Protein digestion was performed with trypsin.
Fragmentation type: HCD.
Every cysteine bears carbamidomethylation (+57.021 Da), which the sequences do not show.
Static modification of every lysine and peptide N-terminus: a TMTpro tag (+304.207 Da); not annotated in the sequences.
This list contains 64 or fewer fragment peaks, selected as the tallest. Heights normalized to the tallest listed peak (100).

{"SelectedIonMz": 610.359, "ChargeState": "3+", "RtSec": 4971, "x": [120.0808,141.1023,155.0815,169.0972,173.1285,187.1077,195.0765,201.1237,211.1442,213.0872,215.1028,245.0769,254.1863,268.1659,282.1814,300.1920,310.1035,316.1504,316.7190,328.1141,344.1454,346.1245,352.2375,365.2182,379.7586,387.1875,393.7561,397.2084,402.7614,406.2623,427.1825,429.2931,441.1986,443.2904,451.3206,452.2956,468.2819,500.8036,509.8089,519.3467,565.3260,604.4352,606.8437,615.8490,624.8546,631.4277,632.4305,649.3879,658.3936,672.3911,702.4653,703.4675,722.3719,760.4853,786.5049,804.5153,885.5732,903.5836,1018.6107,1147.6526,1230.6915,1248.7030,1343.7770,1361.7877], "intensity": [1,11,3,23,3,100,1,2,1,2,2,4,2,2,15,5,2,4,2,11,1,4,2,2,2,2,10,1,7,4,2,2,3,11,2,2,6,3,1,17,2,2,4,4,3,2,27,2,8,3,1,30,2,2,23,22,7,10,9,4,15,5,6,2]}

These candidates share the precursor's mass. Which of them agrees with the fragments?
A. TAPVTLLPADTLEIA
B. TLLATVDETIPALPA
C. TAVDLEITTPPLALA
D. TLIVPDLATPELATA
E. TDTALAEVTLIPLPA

B, i.e. TLLATVDETIPALPA. Series b and y, matched ions: 1 for A, 13 for B, 3 for C, 3 for D and 3 for E.

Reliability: 0.99
Identified fragments: 169.0972 (y2-H2O), 173.1285 (internal TV-CO), 187.1077 (y2), 201.1237 (internal TV), 211.1442 (internal IP), 215.1028 (internal VD), 245.0769 (internal DE), 282.1814 (y3-H2O), 300.1920 (y3), 316.1504 (internal TVD), 328.1141 (internal DET-H2O), 344.1454 (internal VDE), 346.1245 (internal DET), 387.1875 (internal ATVD), 406.2623 (b1), 468.2819 (y5), 519.3467 (b2), 604.4352 (a3), 632.4305 (b3), 703.4675 (b4), 786.5049 (b5-H2O), 804.5153 (b5), 885.5732 (b6-H2O), 903.5836 (b6), 1018.6107 (b7), 1147.6526 (b8), 1230.6915 (b9-H2O), 1248.7030 (b9), 1343.7770 (b10-H2O), 1361.7877 (b10)